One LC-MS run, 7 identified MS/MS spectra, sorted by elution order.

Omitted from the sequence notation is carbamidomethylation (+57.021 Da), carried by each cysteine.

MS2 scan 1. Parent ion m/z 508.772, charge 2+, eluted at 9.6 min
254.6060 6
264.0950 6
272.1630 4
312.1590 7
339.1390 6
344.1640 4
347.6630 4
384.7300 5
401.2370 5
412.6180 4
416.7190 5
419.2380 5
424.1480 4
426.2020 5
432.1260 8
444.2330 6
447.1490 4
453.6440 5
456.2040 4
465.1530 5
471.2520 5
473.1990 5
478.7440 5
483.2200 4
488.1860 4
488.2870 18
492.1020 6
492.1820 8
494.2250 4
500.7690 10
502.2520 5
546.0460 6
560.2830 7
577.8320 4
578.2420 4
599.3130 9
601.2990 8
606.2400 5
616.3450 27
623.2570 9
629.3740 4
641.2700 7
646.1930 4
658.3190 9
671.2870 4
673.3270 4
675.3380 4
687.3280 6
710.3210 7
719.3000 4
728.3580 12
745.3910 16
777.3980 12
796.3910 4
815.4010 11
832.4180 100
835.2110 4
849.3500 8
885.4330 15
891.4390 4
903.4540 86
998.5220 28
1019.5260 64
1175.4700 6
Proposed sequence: IASEQGNAVK
Reliability: 99%
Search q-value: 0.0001 | Protein match: Two component, sigma54 specific, transcriptional regulator, Fis family (Fjoh_5047, A5F9S0) | Location: 330-339 | Protein's organism: Flavobacterium johnsoniae
What each peak is:
254.6060 6 unknown
264.0950 6 unknown
272.1630 4 b3
312.1590 7 unknown
339.1390 6 unknown
344.1640 4 unknown
347.6630 4 unknown
384.7300 5 unknown
401.2370 5 unknown
412.6180 4 unknown
416.7190 5 y8(2+)
419.2380 5 unknown
424.1480 4 unknown
426.2020 5 unknown
432.1260 8 unknown
444.2330 6 unknown
447.1490 4 unknown
453.6440 5 unknown
456.2040 4 unknown
465.1530 5 unknown
471.2520 5 y5-NH3
473.1990 5 unknown
478.7440 5 unknown
483.2200 4 unknown
488.1860 4 unknown
488.2870 18 y5
492.1020 6 unknown
492.1820 8 unknown
494.2250 4 unknown
500.7690 10 unknown
502.2520 5 unknown
546.0460 6 unknown
560.2830 7 unknown
577.8320 4 unknown
578.2420 4 unknown
599.3130 9 y6-NH3
601.2990 8 unknown
606.2400 5 unknown
616.3450 27 y6
623.2570 9 unknown
629.3740 4 unknown
641.2700 7 unknown
646.1930 4 unknown
658.3190 9 unknown
671.2870 4 unknown
673.3270 4 unknown
675.3380 4 unknown
687.3280 6 unknown
710.3210 7 unknown
719.3000 4 unknown
728.3580 12 y7-NH3
745.3910 16 y7
777.3980 12 unknown
796.3910 4 unknown
815.4010 11 y8-NH3
832.4180 100 y8
835.2110 4 unknown
849.3500 8 unknown
885.4330 15 unknown
891.4390 4 unknown
903.4540 86 y9
998.5220 28 unknown
1019.5260 64 unknown
1175.4700 6 unknown

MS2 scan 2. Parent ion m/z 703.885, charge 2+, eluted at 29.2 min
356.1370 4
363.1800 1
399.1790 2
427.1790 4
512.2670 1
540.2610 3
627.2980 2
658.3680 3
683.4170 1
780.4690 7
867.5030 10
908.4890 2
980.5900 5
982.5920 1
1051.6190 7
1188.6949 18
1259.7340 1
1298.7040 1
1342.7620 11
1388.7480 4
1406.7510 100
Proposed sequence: M(ox)AHAISPIANPLR
Reliability: 99%
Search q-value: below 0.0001 | Protein match: Large ribosomal subunit protein uL29 (rpmC, A5FMZ2) | Location: 30-42 | Protein's organism: Flavobacterium johnsoniae
What each peak is:
356.1370 4 b3
363.1800 1 b4-CH4SO
399.1790 2 a4
427.1790 4 b4
512.2670 1 a5
540.2610 3 b5
627.2980 2 b6
658.3680 3 unknown
683.4170 1 y6
780.4690 7 y7
867.5030 10 y8
908.4890 2 unknown
980.5900 5 y9
982.5920 1 unknown
1051.6190 7 y10
1188.6949 18 y11
1259.7340 1 y12
1298.7040 1 unknown
1342.7620 11 unknown
1388.7480 4 unknown
1406.7510 100 p

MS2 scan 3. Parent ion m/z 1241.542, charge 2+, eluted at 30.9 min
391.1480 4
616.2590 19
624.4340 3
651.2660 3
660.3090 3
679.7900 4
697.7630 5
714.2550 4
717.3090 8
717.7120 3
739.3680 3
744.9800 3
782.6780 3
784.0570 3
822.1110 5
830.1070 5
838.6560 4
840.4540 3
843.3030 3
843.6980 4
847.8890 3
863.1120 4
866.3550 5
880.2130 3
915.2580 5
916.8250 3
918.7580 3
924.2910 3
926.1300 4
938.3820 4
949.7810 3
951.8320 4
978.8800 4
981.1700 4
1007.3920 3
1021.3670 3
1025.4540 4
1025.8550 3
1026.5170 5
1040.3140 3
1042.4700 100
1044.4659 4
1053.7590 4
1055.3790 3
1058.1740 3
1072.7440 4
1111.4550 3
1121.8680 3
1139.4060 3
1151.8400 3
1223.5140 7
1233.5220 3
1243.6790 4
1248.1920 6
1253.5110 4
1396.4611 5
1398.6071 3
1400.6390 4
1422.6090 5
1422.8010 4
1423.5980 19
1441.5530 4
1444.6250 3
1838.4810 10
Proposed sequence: ASYVDDSQADSTTVPVETPQDEQ
Reliability: 90%
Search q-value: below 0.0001 | Protein match: PASTA domain-containing protein (SAMN05444388_10429, A0A1M5M3Z6) | Location: 183-205 | Protein's organism: Flavobacterium johnsoniae
What each peak is:
391.1480 4 y3
616.2590 19 y5
624.4340 3 unknown
651.2660 3 b6
660.3090 3 unknown
679.7900 4 unknown
697.7630 5 unknown
714.2550 4 unknown
717.3090 8 y6
717.7120 3 unknown
739.3680 3 unknown
744.9800 3 unknown
782.6780 3 unknown
784.0570 3 unknown
822.1110 5 unknown
830.1070 5 unknown
838.6560 4 unknown
840.4540 3 unknown
843.3030 3 unknown
843.6980 4 unknown
847.8890 3 unknown
863.1120 4 unknown
866.3550 5 b8
880.2130 3 unknown
915.2580 5 unknown
916.8250 3 unknown
918.7580 3 unknown
924.2910 3 unknown
926.1300 4 unknown
938.3820 4 unknown
949.7810 3 unknown
951.8320 4 unknown
978.8800 4 unknown
981.1700 4 unknown
1007.3920 3 unknown
1021.3670 3 unknown
1025.4540 4 y9-NH3
1025.8550 3 unknown
1026.5170 5 unknown
1040.3140 3 unknown
1042.4700 100 y9
1044.4659 4 unknown
1053.7590 4 unknown
1055.3790 3 unknown
1058.1740 3 unknown
1072.7440 4 unknown
1111.4550 3 unknown
1121.8680 3 unknown
1139.4060 3 unknown
1151.8400 3 unknown
1223.5140 7 unknown
1233.5220 3 unknown
1243.6790 4 unknown
1248.1920 6 unknown
1253.5110 4 unknown
1396.4611 5 unknown
1398.6071 3 unknown
1400.6390 4 unknown
1422.6090 5 b14-H2O
1422.8010 4 unknown
1423.5980 19 b14-NH3
1441.5530 4 unknown
1444.6250 3 unknown
1838.4810 10 unknown

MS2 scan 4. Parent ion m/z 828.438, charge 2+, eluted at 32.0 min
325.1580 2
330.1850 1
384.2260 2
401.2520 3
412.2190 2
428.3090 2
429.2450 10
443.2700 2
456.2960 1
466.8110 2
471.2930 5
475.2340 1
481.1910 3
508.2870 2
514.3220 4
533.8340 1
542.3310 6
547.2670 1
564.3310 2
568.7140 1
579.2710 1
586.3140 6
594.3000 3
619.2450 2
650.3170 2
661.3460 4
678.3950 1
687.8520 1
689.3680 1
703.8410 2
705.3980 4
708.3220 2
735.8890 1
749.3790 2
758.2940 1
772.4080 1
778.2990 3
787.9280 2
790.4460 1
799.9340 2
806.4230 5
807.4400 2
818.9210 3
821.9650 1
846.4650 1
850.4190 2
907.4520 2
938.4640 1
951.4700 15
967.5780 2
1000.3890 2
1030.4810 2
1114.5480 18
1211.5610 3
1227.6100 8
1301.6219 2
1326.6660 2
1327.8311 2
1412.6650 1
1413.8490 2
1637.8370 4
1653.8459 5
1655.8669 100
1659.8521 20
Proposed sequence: SKNVLYTTYDNLPK
Reliability: 99%
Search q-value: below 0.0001 | Protein match: Transcription-repair-coupling factor (mfd, A5FKM8) | Location: 2-15 | Protein's organism: Flavobacterium johnsoniae
What each peak is:
325.1580 2 unknown
330.1850 1 unknown
384.2260 2 unknown
401.2520 3 a4
412.2190 2 b4-NH3
428.3090 2 unknown
429.2450 10 b4
443.2700 2 unknown
456.2960 1 unknown
466.8110 2 unknown
471.2930 5 y4
475.2340 1 unknown
481.1910 3 internal TTYD
508.2870 2 unknown
514.3220 4 unknown
533.8340 1 unknown
542.3310 6 b5
547.2670 1 unknown
564.3310 2 unknown
568.7140 1 unknown
579.2710 1 unknown
586.3140 6 y5
594.3000 3 unknown
619.2450 2 unknown
650.3170 2 b11(2+)
661.3460 4 unknown
678.3950 1 unknown
687.8520 1 unknown
689.3680 1 unknown
703.8410 2 unknown
705.3980 4 b6
708.3220 2 unknown
735.8890 1 unknown
749.3790 2 y6
758.2940 1 unknown
772.4080 1 unknown
778.2990 3 unknown
787.9280 2 unknown
790.4460 1 unknown
799.9340 2 unknown
806.4230 5 unknown
807.4400 2 unknown
818.9210 3 unknown
821.9650 1 unknown
846.4650 1 unknown
850.4190 2 y7
907.4520 2 unknown
938.4640 1 unknown
951.4700 15 y8
967.5780 2 unknown
1000.3890 2 unknown
1030.4810 2 unknown
1114.5480 18 y9
1211.5610 3 unknown
1227.6100 8 y10
1301.6219 2 unknown
1326.6660 2 unknown
1327.8311 2 unknown
1412.6650 1 unknown
1413.8490 2 unknown
1637.8370 4 unknown
1653.8459 5 unknown
1655.8669 100 p
1659.8521 20 unknown

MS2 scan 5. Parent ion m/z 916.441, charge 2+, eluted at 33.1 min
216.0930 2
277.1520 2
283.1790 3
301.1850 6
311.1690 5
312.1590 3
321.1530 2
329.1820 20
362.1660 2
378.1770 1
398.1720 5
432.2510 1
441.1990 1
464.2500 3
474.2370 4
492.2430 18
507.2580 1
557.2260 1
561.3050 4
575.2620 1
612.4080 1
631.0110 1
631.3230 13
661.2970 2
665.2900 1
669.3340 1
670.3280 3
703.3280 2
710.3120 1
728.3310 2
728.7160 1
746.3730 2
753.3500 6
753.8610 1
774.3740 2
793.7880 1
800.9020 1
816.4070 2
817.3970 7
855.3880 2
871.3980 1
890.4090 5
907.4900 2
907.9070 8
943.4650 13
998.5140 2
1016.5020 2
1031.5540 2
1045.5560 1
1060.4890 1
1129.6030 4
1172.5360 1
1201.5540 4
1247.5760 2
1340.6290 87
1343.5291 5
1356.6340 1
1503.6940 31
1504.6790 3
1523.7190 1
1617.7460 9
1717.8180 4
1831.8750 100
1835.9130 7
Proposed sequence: NTLYPANDPTNPDLMR
Reliability: 90%
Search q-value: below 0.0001
What each peak is:
216.0930 2 unknown
277.1520 2 internal LY
283.1790 3 unknown
301.1850 6 a3
311.1690 5 b3-H2O
312.1590 3 b3-NH3
321.1530 2 unknown
329.1820 20 b3
362.1660 2 unknown
378.1770 1 unknown
398.1720 5 unknown
432.2510 1 unknown
441.1990 1 unknown
464.2500 3 a4
474.2370 4 b4-H2O
492.2430 18 b4
507.2580 1 unknown
557.2260 1 unknown
561.3050 4 unknown
575.2620 1 unknown
612.4080 1 unknown
631.0110 1 unknown
631.3230 13 y5
661.2970 2 unknown
665.2900 1 unknown
669.3340 1 unknown
670.3280 3 unknown
703.3280 2 unknown
710.3120 1 unknown
728.3310 2 y6-NH3
728.7160 1 unknown
746.3730 2 unknown
753.3500 6 unknown
753.8610 1 unknown
774.3740 2 b7
793.7880 1 unknown
800.9020 1 unknown
816.4070 2 unknown
817.3970 7 unknown
855.3880 2 unknown
871.3980 1 b8-H2O
890.4090 5 unknown
907.4900 2 unknown
907.9070 8 unknown
943.4650 13 y8
998.5140 2 unknown
1016.5020 2 unknown
1031.5540 2 unknown
1045.5560 1 unknown
1060.4890 1 unknown
1129.6030 4 unknown
1172.5360 1 y10
1201.5540 4 b11
1247.5760 2 unknown
1340.6290 87 y12
1343.5291 5 unknown
1356.6340 1 unknown
1503.6940 31 y13
1504.6790 3 unknown
1523.7190 1 unknown
1617.7460 9 unknown
1717.8180 4 y15
1831.8750 100 p
1835.9130 7 unknown

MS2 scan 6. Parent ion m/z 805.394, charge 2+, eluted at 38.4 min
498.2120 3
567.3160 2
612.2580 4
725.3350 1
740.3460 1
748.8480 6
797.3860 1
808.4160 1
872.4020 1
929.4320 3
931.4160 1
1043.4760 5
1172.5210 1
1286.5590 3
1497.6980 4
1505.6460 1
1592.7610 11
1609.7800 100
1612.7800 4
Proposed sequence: LPLNENGFINYCR
Reliability: 99%
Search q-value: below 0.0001 | Protein match: TonB-linked outer membrane protein, SusC/RagA family (SAMN05444388_10450, A0A1M5M556) | Location: 935-947 | Protein's organism: Flavobacterium johnsoniae
What each peak is:
498.2120 3 y3
567.3160 2 b5
612.2580 4 y4
725.3350 1 y5
740.3460 1 y12-NH3(2+)
748.8480 6 y12(2+)
797.3860 1 unknown
808.4160 1 unknown
872.4020 1 y6
929.4320 3 y7
931.4160 1 unknown
1043.4760 5 y8
1172.5210 1 y9
1286.5590 3 y10
1497.6980 4 unknown
1505.6460 1 unknown
1592.7610 11 unknown
1609.7800 100 p
1612.7800 4 unknown

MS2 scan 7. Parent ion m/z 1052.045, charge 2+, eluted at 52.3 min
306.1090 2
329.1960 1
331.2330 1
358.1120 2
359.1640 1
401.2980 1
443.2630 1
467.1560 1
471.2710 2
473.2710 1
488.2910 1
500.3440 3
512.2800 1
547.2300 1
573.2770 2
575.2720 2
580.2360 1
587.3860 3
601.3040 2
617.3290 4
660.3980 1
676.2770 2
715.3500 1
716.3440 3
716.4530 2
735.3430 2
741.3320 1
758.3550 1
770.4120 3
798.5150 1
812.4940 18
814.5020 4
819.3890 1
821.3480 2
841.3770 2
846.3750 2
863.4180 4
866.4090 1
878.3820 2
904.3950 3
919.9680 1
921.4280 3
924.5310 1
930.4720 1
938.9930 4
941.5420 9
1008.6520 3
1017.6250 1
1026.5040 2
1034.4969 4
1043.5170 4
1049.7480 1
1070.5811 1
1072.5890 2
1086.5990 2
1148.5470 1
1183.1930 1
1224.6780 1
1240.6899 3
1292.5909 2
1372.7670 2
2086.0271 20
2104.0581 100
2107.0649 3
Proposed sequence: QVFLEDMGLEEPGASVLIR
Reliability: 90%
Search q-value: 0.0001 | Protein match: Ribosome-binding ATPase YchF (ychF, A5FH20) | Location: 254-272 | Protein's organism: Flavobacterium johnsoniae
What each peak is:
306.1090 2 unknown
329.1960 1 unknown
331.2330 1 unknown
358.1120 2 unknown
359.1640 1 unknown
401.2980 1 unknown
443.2630 1 unknown
467.1560 1 unknown
471.2710 2 y9(2+)
473.2710 1 unknown
488.2910 1 b4
500.3440 3 unknown
512.2800 1 unknown
547.2300 1 unknown
573.2770 2 unknown
575.2720 2 unknown
580.2360 1 unknown
587.3860 3 y5
601.3040 2 unknown
617.3290 4 b5
660.3980 1 unknown
676.2770 2 unknown
715.3500 1 unknown
716.3440 3 unknown
716.4530 2 unknown
735.3430 2 unknown
741.3320 1 unknown
758.3550 1 unknown
770.4120 3 unknown
798.5150 1 unknown
812.4940 18 y8
814.5020 4 unknown
819.3890 1 unknown
821.3480 2 unknown
841.3770 2 unknown
846.3750 2 b7-NH3
863.4180 4 unknown
866.4090 1 unknown
878.3820 2 unknown
904.3950 3 unknown
919.9680 1 unknown
921.4280 3 unknown
924.5310 1 unknown
930.4720 1 unknown
938.9930 4 unknown
941.5420 9 y9
1008.6520 3 unknown
1017.6250 1 unknown
1026.5040 2 unknown
1034.4969 4 unknown
1043.5170 4 p-NH3(2+)
1049.7480 1 unknown
1070.5811 1 y10
1072.5890 2 unknown
1086.5990 2 unknown
1148.5470 1 unknown
1183.1930 1 unknown
1224.6780 1 unknown
1240.6899 3 y12
1292.5909 2 unknown
1372.7670 2 unknown
2086.0271 20 unknown
2104.0581 100 unknown
2107.0649 3 unknown

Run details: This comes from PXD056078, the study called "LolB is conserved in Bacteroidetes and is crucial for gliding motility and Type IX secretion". Sample organism: Flavobacterium johnsoniae. The proteins were cleaved with trypsin. Note that the instrument was timsTOF Pro.